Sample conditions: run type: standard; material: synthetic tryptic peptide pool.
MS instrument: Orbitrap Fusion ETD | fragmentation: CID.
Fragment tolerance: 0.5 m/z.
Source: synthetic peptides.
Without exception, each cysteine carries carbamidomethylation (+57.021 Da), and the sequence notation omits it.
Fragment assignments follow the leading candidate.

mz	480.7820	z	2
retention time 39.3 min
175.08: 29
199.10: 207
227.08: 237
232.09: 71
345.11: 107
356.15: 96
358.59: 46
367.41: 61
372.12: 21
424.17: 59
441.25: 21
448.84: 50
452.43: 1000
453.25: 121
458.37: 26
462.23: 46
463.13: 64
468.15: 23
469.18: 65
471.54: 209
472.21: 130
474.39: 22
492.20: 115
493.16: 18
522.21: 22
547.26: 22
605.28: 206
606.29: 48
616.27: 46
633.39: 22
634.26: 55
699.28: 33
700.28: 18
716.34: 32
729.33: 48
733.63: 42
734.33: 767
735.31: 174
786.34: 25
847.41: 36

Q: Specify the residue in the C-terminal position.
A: Arginine (R).

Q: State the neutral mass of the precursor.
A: Take the m/z, subtract 1.00728, multiply what remains by 2, and you get 959.549 Da.

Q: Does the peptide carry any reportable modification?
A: Yes, oxidation on M5.

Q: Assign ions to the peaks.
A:
y1	175.08
a2	199.10
b2	227.08
y2	232.09
y3	345.11
b3	356.15
y7++	424.17
a4	441.25
b4	469.18
prec-H2O++	471.54
y4	492.20
y4 iso1	493.16
y5	605.28
y5 iso1	606.29
b5	616.27
y6-H2O	716.34
b6	729.33
y6	734.33
y6 iso1	735.31
b7	786.34
y7	847.41

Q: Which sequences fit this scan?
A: LLELM[+15.9949]IGR
Reliability: secure, 99%

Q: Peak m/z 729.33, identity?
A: The ion at m/z 729.33 is b6, corresponding to the first 6 residues (LLELMI), charge 1+.